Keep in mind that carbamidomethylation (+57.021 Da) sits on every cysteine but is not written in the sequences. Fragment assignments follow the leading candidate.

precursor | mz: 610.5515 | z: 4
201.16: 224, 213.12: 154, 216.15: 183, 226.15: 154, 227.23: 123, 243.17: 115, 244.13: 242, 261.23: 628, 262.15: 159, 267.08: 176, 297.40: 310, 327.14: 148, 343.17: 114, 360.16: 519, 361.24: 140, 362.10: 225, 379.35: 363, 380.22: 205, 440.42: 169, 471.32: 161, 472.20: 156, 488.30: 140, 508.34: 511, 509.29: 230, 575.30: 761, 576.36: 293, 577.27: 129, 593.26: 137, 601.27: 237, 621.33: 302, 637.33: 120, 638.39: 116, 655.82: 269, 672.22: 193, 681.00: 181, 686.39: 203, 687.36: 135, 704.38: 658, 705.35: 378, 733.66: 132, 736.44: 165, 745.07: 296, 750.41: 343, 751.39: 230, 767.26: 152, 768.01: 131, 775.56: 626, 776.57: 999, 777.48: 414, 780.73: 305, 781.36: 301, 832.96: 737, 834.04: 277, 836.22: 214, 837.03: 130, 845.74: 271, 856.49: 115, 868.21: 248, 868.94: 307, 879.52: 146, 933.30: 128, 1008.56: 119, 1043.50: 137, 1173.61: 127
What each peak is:
m/z 243.17: y2-H2O
m/z 244.13: y2-NH3
m/z 261.23: y2
m/z 343.17: y3-NH3
m/z 360.16: y3
m/z 379.35: b3
m/z 440.42: b7(2+)
m/z 471.32: y4-NH3
m/z 488.30: y4
m/z 508.34: b4
m/z 509.29: b4 13C
m/z 575.30: y5
m/z 576.36: y5 13C
m/z 621.33: b5
m/z 686.39: y6-H2O
m/z 704.38: y6
m/z 705.35: y6 13C
m/z 745.07: y13(2+)
m/z 750.41: b6
m/z 775.56: y7
m/z 780.73: y14(2+)
m/z 868.21: b15(2+)
m/z 879.52: b7
What it could be:
1. LQHELEEAEERADIAESQVNK picked at isotope +1: low
2. LQHELEEAEER[+0.9840]ADIAESQVNK: very low
3. IQHELEEAEER[+0.9840]ADIAESQVNK: very low
Neutral mass: 2438.177 Da (M+1 peak)

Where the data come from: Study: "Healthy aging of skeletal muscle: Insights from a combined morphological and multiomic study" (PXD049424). The sample was taken from Homo sapiens. Conditions of this sample: material: skeletal muscle biopsy; clinical group: healthy (no neuromuscular disorder); extract: whole tissue protein lysate, tryptic digest. The digesting enzyme was trypsin. Acquisition: HCD on Orbitrap Fusion Lumos. Fragment m/z values are accurate only to about 0.5.